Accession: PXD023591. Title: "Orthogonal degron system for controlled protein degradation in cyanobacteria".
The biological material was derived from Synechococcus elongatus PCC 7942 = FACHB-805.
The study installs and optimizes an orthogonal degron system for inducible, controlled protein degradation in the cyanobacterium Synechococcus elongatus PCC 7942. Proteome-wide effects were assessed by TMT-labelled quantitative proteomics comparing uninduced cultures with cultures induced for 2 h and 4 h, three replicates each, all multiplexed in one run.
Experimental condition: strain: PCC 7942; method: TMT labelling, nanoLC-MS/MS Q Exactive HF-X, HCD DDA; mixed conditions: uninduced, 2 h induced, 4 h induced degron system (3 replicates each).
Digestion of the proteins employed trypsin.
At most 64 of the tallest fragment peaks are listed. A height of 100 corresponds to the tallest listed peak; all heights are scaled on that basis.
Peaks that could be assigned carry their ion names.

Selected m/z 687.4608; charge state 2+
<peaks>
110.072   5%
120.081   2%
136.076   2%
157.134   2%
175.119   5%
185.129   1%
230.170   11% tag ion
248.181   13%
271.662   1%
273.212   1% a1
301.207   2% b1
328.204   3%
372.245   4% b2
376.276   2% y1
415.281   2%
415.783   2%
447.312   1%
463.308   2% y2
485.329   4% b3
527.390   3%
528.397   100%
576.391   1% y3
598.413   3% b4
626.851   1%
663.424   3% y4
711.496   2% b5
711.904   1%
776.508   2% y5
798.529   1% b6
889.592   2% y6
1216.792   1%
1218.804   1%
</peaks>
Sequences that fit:
1. [TMT6plex]-AAILLSLSK[TMT6plex]: confident, 99%
Modifications: a TMT 6/10/11-plex tag on the N-terminus and a TMT 6/10/11-plex tag on K9 | Theoretical neutral mass: 1372.9059 Da | Error: +0.8 ppm | Protein match: DUF1400 domain-containing protein (Synpcc7942_2609, Q31JY0) | Location: 121-129 | Organism: Synechococcus elongatus | Measured neutral mass: 1372.907 Da | Stretches of unproven order: none